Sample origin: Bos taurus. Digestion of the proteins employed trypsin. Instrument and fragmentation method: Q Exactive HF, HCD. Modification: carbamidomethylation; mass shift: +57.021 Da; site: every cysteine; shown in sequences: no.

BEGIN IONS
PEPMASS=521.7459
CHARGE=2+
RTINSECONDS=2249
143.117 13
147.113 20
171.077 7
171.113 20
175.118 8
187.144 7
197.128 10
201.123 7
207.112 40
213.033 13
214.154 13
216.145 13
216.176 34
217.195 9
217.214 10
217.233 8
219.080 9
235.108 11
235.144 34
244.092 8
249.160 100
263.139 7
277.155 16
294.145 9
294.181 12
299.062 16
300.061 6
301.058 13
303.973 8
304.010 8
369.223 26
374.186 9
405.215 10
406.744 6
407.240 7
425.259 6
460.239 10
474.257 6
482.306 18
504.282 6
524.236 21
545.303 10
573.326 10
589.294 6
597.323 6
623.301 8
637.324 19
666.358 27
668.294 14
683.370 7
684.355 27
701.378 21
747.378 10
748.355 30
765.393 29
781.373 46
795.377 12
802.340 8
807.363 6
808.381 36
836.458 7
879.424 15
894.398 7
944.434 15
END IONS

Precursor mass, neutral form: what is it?
1041.477 Da, from (m/z − 1.00728) × 2.

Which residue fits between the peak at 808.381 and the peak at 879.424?
With a residue mass of 71.037, alanine (A) matches the gap of 71.043.

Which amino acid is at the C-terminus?
Lysine, i.e. K.

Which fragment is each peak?
- a2, 207.112
- y7, 808.381
- y1, 147.113
- y2-NH3, 277.155
- y8, 879.424
- y2, 294.181
- b2, 235.108
- y5, 623.301

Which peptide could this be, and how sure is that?
YAGQDDVFK (prob. 0.98)

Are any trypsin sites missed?
Zero missed sites.

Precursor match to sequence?
Taking 521.7456 as the calculated m/z, the error equals +0.5 ppm.